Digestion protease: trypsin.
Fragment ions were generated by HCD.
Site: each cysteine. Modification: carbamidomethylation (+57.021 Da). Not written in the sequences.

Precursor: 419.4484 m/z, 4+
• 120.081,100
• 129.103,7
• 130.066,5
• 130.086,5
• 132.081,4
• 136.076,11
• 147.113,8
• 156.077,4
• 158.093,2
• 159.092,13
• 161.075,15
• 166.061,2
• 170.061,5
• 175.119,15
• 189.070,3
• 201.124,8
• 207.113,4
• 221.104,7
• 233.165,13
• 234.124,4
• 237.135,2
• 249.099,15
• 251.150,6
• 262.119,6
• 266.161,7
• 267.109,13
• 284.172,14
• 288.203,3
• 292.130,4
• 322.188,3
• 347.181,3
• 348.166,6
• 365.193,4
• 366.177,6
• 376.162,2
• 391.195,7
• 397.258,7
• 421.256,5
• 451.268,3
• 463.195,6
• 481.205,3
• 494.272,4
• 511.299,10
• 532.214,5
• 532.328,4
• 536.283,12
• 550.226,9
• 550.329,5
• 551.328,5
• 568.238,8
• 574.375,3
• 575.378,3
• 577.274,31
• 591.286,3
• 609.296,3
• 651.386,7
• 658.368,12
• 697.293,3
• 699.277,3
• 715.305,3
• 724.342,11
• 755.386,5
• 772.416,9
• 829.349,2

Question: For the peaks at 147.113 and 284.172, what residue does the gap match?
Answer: Gap 137.059: histidine (H), residue mass 137.059.

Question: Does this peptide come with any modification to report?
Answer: The answer is no.

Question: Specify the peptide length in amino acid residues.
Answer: Peptide length = 14 residues.

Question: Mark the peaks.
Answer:
- y_1, 147.113
- y_2, 284.172
- y_3, 397.258
- y_4, 511.299
- y_5, 658.368
- y_6, 772.416
- b_2, 189.070
- y_1-H2O, 129.103
- y_1-NH3, 130.086
- y_2-H2O, 266.161
- y_4-NH3, 494.272
- y_6-NH3, 755.386
- a_2, 161.075
- internal EHV-H2O, 348.166
- internal NLH, 365.193
- internal EHV, 366.177
- internal NFN, 376.162
- internal EHVD, 481.205
- immonium F, 120.081

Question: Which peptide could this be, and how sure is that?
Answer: {"GMEHVDSFNFNLHK": 0.99}

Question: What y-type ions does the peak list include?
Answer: y1, y2, y3, y4, y5 and y6.

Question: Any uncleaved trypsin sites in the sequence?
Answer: No missed sites.

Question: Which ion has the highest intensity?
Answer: m/z 120.081 is due to immonium F, that is, the immonium ion of phenylalanine.

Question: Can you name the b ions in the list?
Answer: b2.